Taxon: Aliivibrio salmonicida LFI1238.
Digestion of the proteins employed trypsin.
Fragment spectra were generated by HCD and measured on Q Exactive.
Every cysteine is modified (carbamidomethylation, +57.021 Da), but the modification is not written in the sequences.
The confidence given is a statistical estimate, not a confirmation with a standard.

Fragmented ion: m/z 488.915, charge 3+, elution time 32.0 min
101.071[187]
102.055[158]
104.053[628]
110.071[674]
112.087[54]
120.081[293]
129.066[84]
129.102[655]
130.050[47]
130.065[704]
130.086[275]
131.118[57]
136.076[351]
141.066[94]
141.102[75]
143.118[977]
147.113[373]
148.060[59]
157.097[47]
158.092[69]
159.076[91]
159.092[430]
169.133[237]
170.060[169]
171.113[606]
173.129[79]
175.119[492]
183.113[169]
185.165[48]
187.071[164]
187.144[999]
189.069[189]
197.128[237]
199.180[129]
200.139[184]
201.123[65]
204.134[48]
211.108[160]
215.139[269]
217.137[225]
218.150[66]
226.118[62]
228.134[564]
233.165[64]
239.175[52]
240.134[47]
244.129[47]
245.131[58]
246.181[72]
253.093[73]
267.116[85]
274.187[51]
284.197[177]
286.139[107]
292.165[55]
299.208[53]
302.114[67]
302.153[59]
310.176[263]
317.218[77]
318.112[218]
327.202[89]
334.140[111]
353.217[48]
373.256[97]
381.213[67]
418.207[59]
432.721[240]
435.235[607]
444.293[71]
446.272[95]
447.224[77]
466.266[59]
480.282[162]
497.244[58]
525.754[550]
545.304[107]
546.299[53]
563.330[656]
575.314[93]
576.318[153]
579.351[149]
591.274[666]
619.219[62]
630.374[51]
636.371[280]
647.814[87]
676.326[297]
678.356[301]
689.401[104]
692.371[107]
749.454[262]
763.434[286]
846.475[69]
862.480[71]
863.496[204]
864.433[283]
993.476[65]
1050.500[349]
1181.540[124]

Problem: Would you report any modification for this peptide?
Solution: Nope.

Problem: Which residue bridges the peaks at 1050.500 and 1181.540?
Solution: gap=131.040; residue=methionine (M); residue mass=131.040

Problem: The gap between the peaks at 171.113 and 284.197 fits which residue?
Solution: A gap of 113.084 fits leucine or isoleucine (L/I), residue mass 113.084.

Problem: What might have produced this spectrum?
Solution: LGIMGEWDKPYR
Est. probability: 0.99

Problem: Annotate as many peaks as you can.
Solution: {"y1 +R": 175.119, "y3 +PY": 435.235, "y4 +K": 563.330, "y5 +D": 678.356, "y6 +W": 864.433, "y6^2": 432.721, "y7 +E": 993.476, "y7^2": 497.244, "y8 +G": 1050.500, "y8^2": 525.754, "y9 +M": 1181.540, "y9^2": 591.274, "y10^2 +I": 647.814, "y11^2 +G": 676.326, "b2 +LG": 171.113, "b3 +I": 284.197, "y1-NH3": 158.092, "y3-NH3": 418.207, "y4-NH3": 546.299, "a2": 143.118, "internal GIM": 302.153, "internal MGE": 318.112, "Imm-E": 102.055, "Imm-M": 104.053, "Imm-R-NH3": 112.087, "Imm-Y": 136.076, "Imm-W": 159.092}
Looks chimeric with: INLGVGIYK, charge 2, m/z 488.80; its peaks: y1 147.113, b2 228.134, y2 310.176, y4 480.282, y5 579.351, y6 636.371, y7 749.454, y8 863.496